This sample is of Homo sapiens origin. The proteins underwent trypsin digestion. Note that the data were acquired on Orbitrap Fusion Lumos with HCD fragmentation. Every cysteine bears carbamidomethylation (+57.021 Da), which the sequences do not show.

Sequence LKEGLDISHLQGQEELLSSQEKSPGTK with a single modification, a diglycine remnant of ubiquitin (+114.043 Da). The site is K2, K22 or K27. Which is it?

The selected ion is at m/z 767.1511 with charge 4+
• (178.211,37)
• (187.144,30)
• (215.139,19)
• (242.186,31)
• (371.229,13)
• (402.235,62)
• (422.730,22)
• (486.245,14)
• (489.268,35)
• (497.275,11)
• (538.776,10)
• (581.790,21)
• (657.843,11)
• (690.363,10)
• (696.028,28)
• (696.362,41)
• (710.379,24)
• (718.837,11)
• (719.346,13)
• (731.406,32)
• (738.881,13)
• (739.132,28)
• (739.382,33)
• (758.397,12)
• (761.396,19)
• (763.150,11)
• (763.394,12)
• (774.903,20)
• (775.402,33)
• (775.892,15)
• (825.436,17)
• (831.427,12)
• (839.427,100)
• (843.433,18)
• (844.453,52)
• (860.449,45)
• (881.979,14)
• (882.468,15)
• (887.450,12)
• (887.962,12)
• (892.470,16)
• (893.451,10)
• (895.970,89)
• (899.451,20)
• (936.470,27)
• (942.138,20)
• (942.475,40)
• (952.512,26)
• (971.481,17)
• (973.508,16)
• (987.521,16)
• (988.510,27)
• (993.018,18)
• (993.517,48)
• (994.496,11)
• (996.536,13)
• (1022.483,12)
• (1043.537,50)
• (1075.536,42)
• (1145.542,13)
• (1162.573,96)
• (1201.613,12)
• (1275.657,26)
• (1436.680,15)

LKEGLDISHLQGQEELLSSQEK(gg)SPGTK, modified at K22. For y(4) at 402.235 and y(5) at 489.268, K22 gives a match and placement on K27 gives none. What is seen for b(15)^2 at 839.427, b(16)^2 at 895.970 and y(10) at 1162.573 fits K22 and does not fit K2.

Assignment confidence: 99%
Fragment annotation: 839.427 b(15)^2 | 1162.573 y(10) | 895.970 b(16)^2 | 402.235 y(4) | 860.449 y(7) | 1075.536 y(9) | 942.475 y(25)^3 isotope | 489.268 y(5) | 775.402 b(14)^2 isotope | 739.382 y(26)^4 2nd isotope | 731.406 y(6) | 242.186 b(2) | 739.132 y(26)^4 isotope | 988.510 y(8) | 1275.657 y(11) | 952.512 b(17)^2 | 710.379 b(13)^2 | 581.790 y(10)^2 | 942.138 y(25)^3 | 774.903 b(14)^2 | 971.481 y(8)-NH3 | 987.521 b(18)-NH3^2 | 486.245 y(8)-NH3^2 | 371.229 b(3) | 738.881 y(26)^4 | 1145.542 y(10)-NH3 | 887.450 b(16)-NH3^2 | 497.275 b(9)^2